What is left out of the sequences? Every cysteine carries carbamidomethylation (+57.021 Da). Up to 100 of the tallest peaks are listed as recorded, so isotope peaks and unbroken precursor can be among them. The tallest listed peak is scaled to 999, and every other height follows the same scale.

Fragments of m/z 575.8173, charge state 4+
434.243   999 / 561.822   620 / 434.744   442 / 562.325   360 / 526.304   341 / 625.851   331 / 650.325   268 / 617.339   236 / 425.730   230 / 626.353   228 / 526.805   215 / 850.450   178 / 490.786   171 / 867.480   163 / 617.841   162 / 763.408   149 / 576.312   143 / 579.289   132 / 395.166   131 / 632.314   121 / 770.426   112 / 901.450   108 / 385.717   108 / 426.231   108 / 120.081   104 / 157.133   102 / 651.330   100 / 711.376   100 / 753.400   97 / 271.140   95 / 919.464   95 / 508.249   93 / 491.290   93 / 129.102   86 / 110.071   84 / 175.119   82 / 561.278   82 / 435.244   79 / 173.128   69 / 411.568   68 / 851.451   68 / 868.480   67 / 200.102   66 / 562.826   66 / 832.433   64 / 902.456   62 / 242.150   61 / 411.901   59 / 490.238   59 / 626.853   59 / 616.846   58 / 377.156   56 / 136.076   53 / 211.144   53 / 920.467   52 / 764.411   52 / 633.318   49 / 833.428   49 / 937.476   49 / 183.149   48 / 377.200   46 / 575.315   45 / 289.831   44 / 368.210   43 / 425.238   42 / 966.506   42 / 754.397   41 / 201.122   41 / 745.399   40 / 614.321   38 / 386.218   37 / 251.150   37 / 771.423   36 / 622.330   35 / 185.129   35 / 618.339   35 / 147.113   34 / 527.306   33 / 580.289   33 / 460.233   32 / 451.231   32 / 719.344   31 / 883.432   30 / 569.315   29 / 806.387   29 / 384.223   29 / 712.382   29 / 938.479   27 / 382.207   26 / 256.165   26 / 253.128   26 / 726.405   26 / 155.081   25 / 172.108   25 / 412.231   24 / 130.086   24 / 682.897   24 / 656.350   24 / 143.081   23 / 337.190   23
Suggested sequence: EQHLAALSSLQAALPPSPRASR
Estimated confidence: firm
Elemental formula: C99H166N32O31; Calculated monoisotopic mass: 2299.2397 Da; Precursor mass error: +0.2 ppm; Matched intensity: 83%; Neutral mass: 2299.240 Da; Order not fixed by the main ion series: E1-H3, S17-S21
Assigned peaks: imm(H) at 110.071, AA internal at 143.081, LA-28 internal at 157.133, QA-28 internal at 172.108, LS-28 internal at 173.128, y1 at 175.119, LP-28 internal at 183.149, LA internal at 185.129, QA internal at 200.102, LS internal at 201.122, LP internal at 211.144, LQ internal at 242.150, HL internal at 251.150, LAA internal at 256.165, QAA internal at 271.140, y8^3+ at 289.831, y6^2+ at 337.190, b3-18 at 377.156, y7-17^2+ at 377.200, b7^2+ at 382.207, LQAA internal at 384.223, y7^2+ at 385.717, y7^2+ 13C at 386.218, b3 at 395.166, SPRA internal at 412.231, y8-18^2+ at 425.238, y8^2+ at 434.243, y8^2+ 13C at 434.744, y8^2+ 13C2 at 435.244, b9-18^2+ at 460.233, b4-18 at 490.238, y9^2+ at 490.786, y9^2+ 13C at 491.290, b4 at 508.249, y10^2+ at 526.304, y10^2+ 13C at 526.805, y10^2+ 13C2 at 527.306, b5-18 at 561.278, y11^2+ at 561.822, y11^2+ 13C at 562.325, y11^2+ 13C2 at 562.826, y5-17 at 569.315, b5 at 579.289, b5 13C at 580.289, y12-18^2+ at 616.846, y12-17^2+ at 617.339, y12-17^2+ 13C at 617.841, y12-17^2+ 13C2 at 618.339, a6 at 622.330, y12^2+ at 625.851, y12^2+ 13C at 626.353, y12^2+ 13C2 at 626.853, b6-18 at 632.314, b6-18 13C at 633.318, b6 at 650.325, b6 13C at 651.330, y6-17 at 656.350, b7-18 at 745.399, y7-17 at 753.400, y7-17 13C at 754.397, b7 at 763.408, b7 13C at 764.411, y7 at 770.426, y7 13C at 771.423, b8-18 at 832.433, b8 at 850.450, b8 13C at 851.451, y8 at 867.480, y8 13C at 868.480, b9-18 at 919.464, b9-18 13C at 920.467, b9 at 937.476, b9 13C at 938.479

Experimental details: Sample conditions: run type: standard. Fragmentation used: HCD. Material: synthetic peptides.